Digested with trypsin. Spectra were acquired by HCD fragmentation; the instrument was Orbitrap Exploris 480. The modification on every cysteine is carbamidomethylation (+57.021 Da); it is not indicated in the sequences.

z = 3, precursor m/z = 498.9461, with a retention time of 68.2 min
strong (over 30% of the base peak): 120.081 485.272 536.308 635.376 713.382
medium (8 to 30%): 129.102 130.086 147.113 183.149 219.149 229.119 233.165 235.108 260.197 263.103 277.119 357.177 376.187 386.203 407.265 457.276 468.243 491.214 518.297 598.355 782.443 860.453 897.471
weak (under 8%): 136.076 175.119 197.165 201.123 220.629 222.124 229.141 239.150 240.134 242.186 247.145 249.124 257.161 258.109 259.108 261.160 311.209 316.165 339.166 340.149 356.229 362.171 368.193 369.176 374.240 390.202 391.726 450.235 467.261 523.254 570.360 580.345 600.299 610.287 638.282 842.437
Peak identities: {"b2-H2O++": 120.08, "b4": 485.27, "y4": 536.31, "y5": 635.38, "b6": 713.38, "y1": 147.11, "internal EV": 229.12, "internal IDF": 376.19, "y1-H2O": 129.10, "internal DF-CO": 235.11, "y7": 897.47, "y2": 260.20, "y3": 407.27, "y6": 782.44, "internal EF": 277.12, "y4-H2O": 518.30, "b3": 386.20, "b5": 598.36, "internal QEV": 357.18, "internal FV-CO": 219.15, "y1-NH3": 130.09, "internal DF": 263.10, "b4-NH3": 468.24, "b7": 860.45, "internal DFVE": 491.21, "a4": 457.28, "internal FI-CO": 233.17, "b2": 257.16, "internal EF-CO": 249.12, "b2-NH3": 240.13, "internal DFV": 362.17, "b4-H2O": 467.26, "internal QE": 258.11, "internal FV": 247.15, "b3-H2O": 368.19, "b2-H2O": 239.15, "internal EV-CO": 201.12, "internal FVEF": 523.25, "a5": 570.36, "internal EF-H2O": 259.11, "internal QEV-H2O": 339.17, "internal FI": 261.16, "internal EFI": 390.20, "b7-H2O": 842.44, "b3-NH3": 369.18, "b5-H2O": 580.35, "y6++": 391.73, "y2-H2O": 242.19}
Potential peptides: {"KQEVIDFVEFIK": "99%"}
Chemical formula: C71H111N15O20; Theoretical neutral mass: 1493.8130 Da; Error: +2.3 ppm; Share of listed intensity explained: 93%; Bond coverage: 10 of 11; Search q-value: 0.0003; Neutral mass: 1493.816 Da; Order taken from the database: K1-Q2